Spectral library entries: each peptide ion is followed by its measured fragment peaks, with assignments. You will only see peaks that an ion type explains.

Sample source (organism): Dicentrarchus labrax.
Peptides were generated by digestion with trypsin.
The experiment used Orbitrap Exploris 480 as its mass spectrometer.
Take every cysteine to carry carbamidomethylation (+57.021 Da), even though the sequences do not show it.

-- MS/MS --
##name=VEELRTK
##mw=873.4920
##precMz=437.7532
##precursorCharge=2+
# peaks
129.102 | 8 = y1-H2O
130.086 | 4 = y1-NH3
147.113 | 5 = y1
201.123 | 68 = a2
229.118 | 38 = b2
248.160 | 3 = y2
259.092 | 2 = internal EE
314.692 | 5 = y5-H2O²⁺
323.698 | 4 = y5²⁺
358.161 | 4 = b3
379.213 | 22 = y6-H2O²⁺
388.218 | 12 = y6²⁺
399.234 | 3 = internal ELR
404.261 | 7 = y3
500.314 | 2 = y4-NH3
517.345 | 30 = y4
528.281 | 2 = internal EELR
627.345 | 2 = b5
628.376 | 8 = y5-H2O
629.367 | 6 = y5-NH3
646.388 | 100 = y5
757.419 | 12 = y6-H2O
775.430 | 91 = y6
Certainty: 0.99

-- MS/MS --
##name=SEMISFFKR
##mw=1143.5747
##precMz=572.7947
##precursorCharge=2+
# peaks
120.081 | 26 = imm. F
175.119 | 38 = y1
189.087 | 42 = a2
201.123 | 8 = internal IS
217.082 | 92 = b2
217.137 | 20 = internal MI-CO
245.133 | 6 = internal MI
348.123 | 29 = b3
450.283 | 7 = y3
464.757 | 13 = y7²⁺
597.352 | 16 = y4
667.357 | 5 = y5-NH3
684.384 | 100 = y5
797.468 | 49 = y6
928.510 | 45 = y7
Certainty: 0.99